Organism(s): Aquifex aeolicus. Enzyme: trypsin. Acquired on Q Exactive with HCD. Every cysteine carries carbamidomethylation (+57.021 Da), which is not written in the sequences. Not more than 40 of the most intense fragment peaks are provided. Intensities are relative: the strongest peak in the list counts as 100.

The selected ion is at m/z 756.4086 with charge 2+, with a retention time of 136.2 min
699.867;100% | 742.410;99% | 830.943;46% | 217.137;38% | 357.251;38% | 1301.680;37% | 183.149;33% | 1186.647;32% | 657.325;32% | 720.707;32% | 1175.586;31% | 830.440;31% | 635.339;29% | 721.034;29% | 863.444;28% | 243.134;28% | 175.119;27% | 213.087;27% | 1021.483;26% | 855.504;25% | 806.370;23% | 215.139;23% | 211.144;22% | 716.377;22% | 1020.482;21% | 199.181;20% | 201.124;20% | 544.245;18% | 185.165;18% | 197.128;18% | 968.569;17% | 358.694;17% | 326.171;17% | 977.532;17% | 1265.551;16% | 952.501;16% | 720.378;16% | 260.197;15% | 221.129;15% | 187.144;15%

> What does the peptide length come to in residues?
Residue count: 13.

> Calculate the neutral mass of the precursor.
1510.803 Da, obtained as 2 × (m/z − 1.00728).

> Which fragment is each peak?
mz,ion
175.119,y1
742.410,y6
855.504,y7
968.569,y8
1186.647,y10
1301.680,y11
699.867,y12^2
211.144,b2
326.171,b3
544.245,b5
657.325,b6
183.149,a2
213.087,internal PN[Deamidated]
215.139,internal EL-CO
243.134,internal EL

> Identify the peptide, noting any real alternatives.
IPN[Deamidated]SMLIPLDELR (99%)

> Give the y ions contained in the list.
y1, y6, y7, y8, y10, y11 and y12.

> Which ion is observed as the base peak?
At m/z 699.867: y12^2, corresponding to the last 12 residues (PNSMLIPLDELR), charge 2+.

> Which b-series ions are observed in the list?
b2, b3, b5 and b6.